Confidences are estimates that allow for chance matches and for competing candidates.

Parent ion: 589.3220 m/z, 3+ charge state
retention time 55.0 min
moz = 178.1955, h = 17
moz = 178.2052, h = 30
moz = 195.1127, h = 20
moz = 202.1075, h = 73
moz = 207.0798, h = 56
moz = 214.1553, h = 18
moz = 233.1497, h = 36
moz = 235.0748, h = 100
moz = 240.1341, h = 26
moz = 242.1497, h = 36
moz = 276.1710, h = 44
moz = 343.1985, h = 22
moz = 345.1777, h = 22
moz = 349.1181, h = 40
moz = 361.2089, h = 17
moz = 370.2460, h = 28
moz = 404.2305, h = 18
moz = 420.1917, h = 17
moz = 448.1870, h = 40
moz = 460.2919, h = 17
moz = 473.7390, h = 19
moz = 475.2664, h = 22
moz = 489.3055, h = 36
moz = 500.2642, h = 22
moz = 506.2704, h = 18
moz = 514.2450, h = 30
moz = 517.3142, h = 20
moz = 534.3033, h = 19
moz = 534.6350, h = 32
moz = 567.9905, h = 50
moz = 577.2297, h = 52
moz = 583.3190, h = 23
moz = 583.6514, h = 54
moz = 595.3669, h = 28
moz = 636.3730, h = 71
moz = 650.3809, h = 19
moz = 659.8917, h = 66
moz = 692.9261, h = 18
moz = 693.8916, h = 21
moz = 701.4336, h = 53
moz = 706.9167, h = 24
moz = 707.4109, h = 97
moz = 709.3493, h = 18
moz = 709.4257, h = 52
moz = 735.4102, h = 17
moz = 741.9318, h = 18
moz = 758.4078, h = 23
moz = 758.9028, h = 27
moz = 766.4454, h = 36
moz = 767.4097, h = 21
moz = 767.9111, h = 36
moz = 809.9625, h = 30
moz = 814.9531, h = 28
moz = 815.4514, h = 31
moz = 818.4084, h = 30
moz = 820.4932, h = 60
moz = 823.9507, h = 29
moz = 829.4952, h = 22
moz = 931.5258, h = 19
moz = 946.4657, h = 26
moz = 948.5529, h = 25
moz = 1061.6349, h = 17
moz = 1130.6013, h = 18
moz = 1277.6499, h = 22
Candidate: M[+15.9949]SNVEKIQLAFKQIT
ID confidence: secure
Modifications: oxidation on M1
Calculated mass: 1764.9444 Da
Backbone bonds with an ion: 14 of 14
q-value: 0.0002
Observed mass: 1764.944 Da
Residues the ladder does not order: none
Fragment annotation: a2 at 207.08, internal-IQ-CO at 214.16, y2 at 233.15, b2 at 235.07, internal-IQ at 242.15, internal-FK at 276.17, y3-H2O at 343.20, b3 at 349.12, y3 at 361.21, internal-KIQ at 370.25, internal-FKQ at 404.23, a4 at 420.19, b4 at 448.19, internal-LAFK at 460.29, b8(2+) at 473.74, internal-AFKQ at 475.27, y4 at 489.31, internal-FKQI at 517.31, parent-CH4SO(3+) at 567.99, b5 at 577.23, parent-H2O(3+) at 583.32, parent-NH3(3+) at 583.65, y10(2+) at 595.37, y5 at 636.37, y11(2+) at 659.89, y6 at 707.41, y12(2+) at 709.43, b13-H2O(2+) at 758.41, b13-NH3(2+) at 758.90, y13(2+) at 766.45, b13(2+) at 767.41, b13(2+) iso1 at 767.91, y14(2+) at 809.96, b14-H2O(2+) at 814.95, b14-H2O(2+) iso1 at 815.45, b7 at 818.41, y7 at 820.49, b14(2+) at 823.95, y8-NH3 at 931.53, b8 at 946.47, y8 at 948.55, y9 at 1061.63, b11 at 1277.65

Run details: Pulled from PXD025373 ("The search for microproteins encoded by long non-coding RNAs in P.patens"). The sample originates from Physcomitrium patens. Peptidomic mass spectrometry of the moss Physcomitrella patens was used to validate translation of small open reading frames predicted in long non-coding RNAs. Recorded for this sample: material: gametophore; extract: endogenous peptides. These peptides were analyzed without prior protease digestion. For these measurements the instrument was Q Exactive HF and fragmentation was done by HCD.